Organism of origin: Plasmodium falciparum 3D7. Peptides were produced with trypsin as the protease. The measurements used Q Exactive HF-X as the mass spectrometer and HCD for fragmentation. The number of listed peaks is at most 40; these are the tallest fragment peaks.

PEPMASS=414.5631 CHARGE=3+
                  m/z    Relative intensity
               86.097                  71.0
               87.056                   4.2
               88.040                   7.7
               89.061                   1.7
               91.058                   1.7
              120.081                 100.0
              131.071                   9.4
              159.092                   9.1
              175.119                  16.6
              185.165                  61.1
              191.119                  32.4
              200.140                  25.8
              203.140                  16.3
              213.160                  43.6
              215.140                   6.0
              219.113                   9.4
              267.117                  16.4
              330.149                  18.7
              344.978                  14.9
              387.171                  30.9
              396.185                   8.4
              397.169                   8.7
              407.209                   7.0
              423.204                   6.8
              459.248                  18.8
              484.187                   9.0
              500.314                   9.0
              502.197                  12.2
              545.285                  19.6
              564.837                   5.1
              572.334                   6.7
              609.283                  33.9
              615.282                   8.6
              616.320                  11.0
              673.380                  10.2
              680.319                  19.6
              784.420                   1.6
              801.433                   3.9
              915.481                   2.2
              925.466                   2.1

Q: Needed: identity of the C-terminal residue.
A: R (arginine).

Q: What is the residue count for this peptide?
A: Residues: 10.

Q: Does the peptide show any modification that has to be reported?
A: No reportable modification.

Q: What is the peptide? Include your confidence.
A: NLVNQTIFHR
Confidence: 99%
Other candidates: none found

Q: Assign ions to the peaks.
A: y1 +R (175.12), y3 +FH (459.25), y4 +I (572.33), y5 +T (673.38), y6 +Q (801.43), y7 +N (915.48), a1 (87.06), a2 (200.14), imm(L/I) (86.10), imm(F) (120.08)

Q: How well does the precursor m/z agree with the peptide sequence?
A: Calc. m/z 414.5632, error -0.1 ppm.

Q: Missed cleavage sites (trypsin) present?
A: Zero.